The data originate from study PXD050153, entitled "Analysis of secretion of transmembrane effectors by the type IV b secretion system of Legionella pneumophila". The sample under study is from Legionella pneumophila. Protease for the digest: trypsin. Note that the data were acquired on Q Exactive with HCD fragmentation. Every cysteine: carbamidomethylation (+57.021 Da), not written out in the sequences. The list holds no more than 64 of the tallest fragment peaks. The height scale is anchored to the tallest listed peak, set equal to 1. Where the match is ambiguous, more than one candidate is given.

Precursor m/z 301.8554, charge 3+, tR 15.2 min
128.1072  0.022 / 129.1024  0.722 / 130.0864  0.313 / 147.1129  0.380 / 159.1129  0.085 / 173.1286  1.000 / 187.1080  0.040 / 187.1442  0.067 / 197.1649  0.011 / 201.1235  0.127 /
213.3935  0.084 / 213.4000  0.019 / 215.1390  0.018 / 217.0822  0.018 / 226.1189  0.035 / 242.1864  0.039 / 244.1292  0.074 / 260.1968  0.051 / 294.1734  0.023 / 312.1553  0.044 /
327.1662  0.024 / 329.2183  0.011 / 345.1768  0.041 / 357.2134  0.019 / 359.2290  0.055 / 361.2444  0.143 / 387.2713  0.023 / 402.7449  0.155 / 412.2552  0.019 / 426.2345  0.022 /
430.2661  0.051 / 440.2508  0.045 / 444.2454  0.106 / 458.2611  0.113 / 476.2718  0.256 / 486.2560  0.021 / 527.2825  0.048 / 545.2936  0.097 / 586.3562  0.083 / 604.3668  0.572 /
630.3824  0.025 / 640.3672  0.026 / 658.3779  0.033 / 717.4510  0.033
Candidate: VSLKDTIK
Est. probability: 0.99
Modifications: none | Chemical formula: C40H74N10O13 | Calculated mass: 902.5437 Da | Precursor error: +0.8 ppm | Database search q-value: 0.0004 | From protein: ATP synthase subunit beta (atpD, Q5ZRA1) | Residues: 417-424 | Organism: Legionella pneumophila | Neutral mass: 902.544 Da | Specificity: one end was not made by the enzyme
Annotated peaks:
  173.1286 internal SL-CO
  129.1024 y1-H2O
  604.3668 y5
  147.1129 y1
  130.0864 y1-NH3
  476.2718 y4
  402.7449 y7(2+)
  361.2444 y3
  201.1235 internal SL
  458.2611 y4-H2O
  444.2454 internal SLKD
  159.1129 a2
  586.3562 y5-H2O
  244.1292 internal KD
  187.1442 internal TI-CO
  359.2290 y6(2+)
  260.1968 y2
  345.1768 internal KDT
  187.1080 b2
  242.1864 y2-H2O
  717.4510 y6
  327.1662 internal KDT-H2O
  294.1734 y5-NH3(2+)
  357.2134 internal LKD
  217.0822 internal DT
  215.1390 internal TI
  329.2183 internal SLK